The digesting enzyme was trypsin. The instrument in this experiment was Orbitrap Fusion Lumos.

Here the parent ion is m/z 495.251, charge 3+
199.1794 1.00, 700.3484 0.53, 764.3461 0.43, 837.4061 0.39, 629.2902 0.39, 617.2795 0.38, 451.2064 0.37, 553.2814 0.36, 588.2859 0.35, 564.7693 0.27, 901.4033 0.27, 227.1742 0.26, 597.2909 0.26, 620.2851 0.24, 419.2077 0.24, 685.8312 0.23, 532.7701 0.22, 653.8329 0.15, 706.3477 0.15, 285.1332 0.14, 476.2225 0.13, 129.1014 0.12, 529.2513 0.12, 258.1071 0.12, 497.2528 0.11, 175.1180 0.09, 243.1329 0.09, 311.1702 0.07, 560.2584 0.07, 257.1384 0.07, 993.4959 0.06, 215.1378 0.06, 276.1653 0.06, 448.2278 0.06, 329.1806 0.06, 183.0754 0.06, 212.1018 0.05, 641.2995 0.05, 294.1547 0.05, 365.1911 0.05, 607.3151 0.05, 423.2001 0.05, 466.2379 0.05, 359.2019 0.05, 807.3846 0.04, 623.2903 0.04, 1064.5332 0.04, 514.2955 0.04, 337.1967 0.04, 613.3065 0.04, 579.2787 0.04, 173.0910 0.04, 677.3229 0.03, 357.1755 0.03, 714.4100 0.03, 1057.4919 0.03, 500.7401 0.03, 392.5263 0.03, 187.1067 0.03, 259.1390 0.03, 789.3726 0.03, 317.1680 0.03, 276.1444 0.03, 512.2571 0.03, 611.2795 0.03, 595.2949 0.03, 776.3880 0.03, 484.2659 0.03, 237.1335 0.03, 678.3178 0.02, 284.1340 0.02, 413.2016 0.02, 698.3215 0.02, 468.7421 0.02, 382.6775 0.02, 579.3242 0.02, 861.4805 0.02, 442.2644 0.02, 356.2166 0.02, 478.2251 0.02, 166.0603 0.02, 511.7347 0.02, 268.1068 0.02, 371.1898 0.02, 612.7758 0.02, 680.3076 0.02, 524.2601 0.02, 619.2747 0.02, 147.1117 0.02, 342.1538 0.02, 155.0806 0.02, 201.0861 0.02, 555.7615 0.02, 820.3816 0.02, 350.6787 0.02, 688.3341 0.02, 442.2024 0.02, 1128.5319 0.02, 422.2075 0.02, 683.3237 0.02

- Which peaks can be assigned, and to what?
  175.12: y1
276.17: y2
423.20: y3
212.10: y3++
560.26: y4
617.28: y5
764.35: y6
382.68: y6++
901.40: y7
451.21: y7++
500.74: y8++
1057.49: y9
529.25: y9++
1128.53: y10
564.77: y10++
629.29: y11++
685.83: y12++
227.17: b2
356.22: b3
259.14: y2-NH3
359.20: y3-CH4SO
553.28: y5-CH4SO
700.35: y6-CH4SO
350.68: y6-CH4SO++
837.41: y7-CH4SO
419.21: y7-CH4SO++
442.20: y7-H2O++
468.74: y8-CH4SO++
993.50: y9-CH4SO
497.25: y9-CH4SO++
1064.53: y10-CH4SO
532.77: y10-CH4SO++
555.76: y10-H2O++
597.29: y11-CH4SO++
620.29: y11-H2O++
653.83: y12-CH4SO++
677.32: y12-NH3++
199.18: a2
173.09: int EA-CO
183.08: int EA-H2O
201.09: int EA
215.14: int LE-CO
237.13: int VH
243.13: int LE
257.14: int HF-CO
258.11: int EAG
285.13: int HF
294.15: int GVH
342.15: int HFG
357.18: int EAGV
365.19: int AGVH
371.19: int LEAG

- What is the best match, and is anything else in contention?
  {"LLEAGVHFGHM[+15.9949]TR": 0.99}